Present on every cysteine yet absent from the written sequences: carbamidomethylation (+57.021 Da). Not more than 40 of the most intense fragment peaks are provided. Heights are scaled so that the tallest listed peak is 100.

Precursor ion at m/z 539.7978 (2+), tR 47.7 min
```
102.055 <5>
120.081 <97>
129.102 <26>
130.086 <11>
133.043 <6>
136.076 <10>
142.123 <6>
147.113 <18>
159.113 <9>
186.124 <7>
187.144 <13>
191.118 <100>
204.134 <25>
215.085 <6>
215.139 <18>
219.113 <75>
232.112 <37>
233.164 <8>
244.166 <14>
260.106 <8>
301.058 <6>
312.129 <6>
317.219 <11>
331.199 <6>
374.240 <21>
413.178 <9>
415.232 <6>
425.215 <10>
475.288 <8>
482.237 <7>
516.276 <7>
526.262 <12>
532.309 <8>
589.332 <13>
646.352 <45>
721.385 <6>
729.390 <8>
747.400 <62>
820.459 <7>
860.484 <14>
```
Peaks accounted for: [(147.113, "y(1)"), (204.134, "y(2)"), (317.219, "y(3)"), (374.240, "y(4)"), (475.288, "y(5)"), (532.309, "y(6)"), (589.332, "y(7)"), (646.352, "y(8)"), (747.400, "y(9)"), (860.484, "y(10)"), (219.113, "b(2)"), (129.102, "y(1)-H2O"), (130.086, "y(1)-NH3"), (186.124, "y(2)-H2O"), (729.390, "y(9)-H2O"), (415.232, "b(4)-H2O"), (191.118, "a(2)"), (187.144, "internal IT-CO"), (215.139, "internal IT"), (120.081, "imm. F")]
Sequences that fit:
1) AFITGGGTGLGK 99%
Formula: C48H79N13O15
Backbone bonds with an ion: 10 of 11

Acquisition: The sample under study is from Homo sapiens. Sample details: material: primary macrophages; treatment: uninfected; time: 6 h; extract: phosphopeptide enrichment (iron affinity); method: Q Exactive positive DDA top10 HCD, 110 min gradient. Fragmentation was done with HCD.